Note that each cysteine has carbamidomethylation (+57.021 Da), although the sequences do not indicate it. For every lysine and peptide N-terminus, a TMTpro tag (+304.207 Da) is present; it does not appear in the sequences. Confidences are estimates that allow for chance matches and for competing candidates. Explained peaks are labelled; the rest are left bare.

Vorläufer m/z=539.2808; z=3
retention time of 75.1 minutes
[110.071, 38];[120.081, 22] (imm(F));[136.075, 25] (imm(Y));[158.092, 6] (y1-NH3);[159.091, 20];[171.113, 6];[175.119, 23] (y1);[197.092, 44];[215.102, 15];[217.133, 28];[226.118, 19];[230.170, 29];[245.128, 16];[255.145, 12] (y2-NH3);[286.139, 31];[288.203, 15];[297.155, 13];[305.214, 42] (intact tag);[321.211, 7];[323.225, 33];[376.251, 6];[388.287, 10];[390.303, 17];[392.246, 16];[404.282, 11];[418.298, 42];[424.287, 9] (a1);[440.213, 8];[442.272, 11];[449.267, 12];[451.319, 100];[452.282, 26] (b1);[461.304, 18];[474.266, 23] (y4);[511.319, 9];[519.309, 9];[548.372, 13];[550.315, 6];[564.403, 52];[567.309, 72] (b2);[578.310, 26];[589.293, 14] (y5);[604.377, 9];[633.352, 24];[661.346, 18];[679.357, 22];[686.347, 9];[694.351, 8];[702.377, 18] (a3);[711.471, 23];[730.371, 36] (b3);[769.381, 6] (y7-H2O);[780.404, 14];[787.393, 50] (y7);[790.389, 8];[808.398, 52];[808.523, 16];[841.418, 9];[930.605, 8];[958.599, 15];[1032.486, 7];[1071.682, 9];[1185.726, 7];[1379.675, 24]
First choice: FDYVPTDTTPR - almost certain, 99%
Calculated monoisotopic mass: 1614.8214 Da | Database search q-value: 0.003 | Protein: ATPase MORC2A (Morc2a, Q69ZX6) | Order not fixed by the main ion series: P5-T6, T8-P10

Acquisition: Organism of origin: Mus musculus. Recorded for this sample: material: chondrocytes; extract: total protein (unenriched); fraction: 01. Digestion was done with trypsin. Tandem mass spectra were obtained on Orbitrap Fusion Lumos.